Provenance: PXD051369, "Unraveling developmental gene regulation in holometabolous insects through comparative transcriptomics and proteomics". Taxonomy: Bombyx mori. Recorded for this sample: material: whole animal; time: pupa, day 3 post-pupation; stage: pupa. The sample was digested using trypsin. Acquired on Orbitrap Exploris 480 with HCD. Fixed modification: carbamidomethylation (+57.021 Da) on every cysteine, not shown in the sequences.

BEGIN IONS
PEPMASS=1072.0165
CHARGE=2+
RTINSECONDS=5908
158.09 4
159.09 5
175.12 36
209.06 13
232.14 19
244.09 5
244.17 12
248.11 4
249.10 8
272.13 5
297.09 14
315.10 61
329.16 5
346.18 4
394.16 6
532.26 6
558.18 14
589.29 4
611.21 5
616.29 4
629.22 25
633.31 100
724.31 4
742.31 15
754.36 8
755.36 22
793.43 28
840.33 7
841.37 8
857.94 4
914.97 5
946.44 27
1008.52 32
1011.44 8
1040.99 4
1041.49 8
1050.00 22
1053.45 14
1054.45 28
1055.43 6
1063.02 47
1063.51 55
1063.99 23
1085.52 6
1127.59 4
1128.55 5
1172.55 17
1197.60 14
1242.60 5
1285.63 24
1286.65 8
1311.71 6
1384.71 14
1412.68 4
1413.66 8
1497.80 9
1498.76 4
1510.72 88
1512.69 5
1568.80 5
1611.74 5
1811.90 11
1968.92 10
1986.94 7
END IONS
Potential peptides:
1. EYNEALVLSRPTDTWGNR with a sodium ion in place of a proton (+21.982 Da); the site is not settled	0.90
Taxon: Bombyx mori | Neutral mass: 2142.018 Da
Fragment annotation:
m/z 158.09: y1-NH3
m/z 159.09: immonium W
m/z 175.12: y1
m/z 244.09: internal NE
m/z 272.13: y2-NH3
m/z 297.09: b2-H2O
m/z 315.10: b2
m/z 329.16: y3-NH3
m/z 346.18: y3
m/z 532.26: y4
m/z 558.18: b4
m/z 611.21: b5-H2O
m/z 616.29: y5-NH3
m/z 629.22: b5
m/z 633.31: y5
m/z 742.31: b6
m/z 793.43: y14 2+
m/z 841.37: b7
m/z 857.94: y15 2+
m/z 914.97: y16 2+
m/z 946.44: y8
m/z 1041.49: b9
m/z 1063.02: prec-H2O 2+
m/z 1063.51: prec-NH3 2+
m/z 1085.52: y9-NH3
m/z 1172.55: y10-NH3
m/z 1197.60: b10
m/z 1285.63: y11-NH3
m/z 1384.71: y12-NH3
m/z 1497.80: y13-NH3
m/z 1510.72: b13
m/z 1568.80: y14-NH3
m/z 1611.74: b14
m/z 1811.90: y16-NH3
m/z 1968.92: b17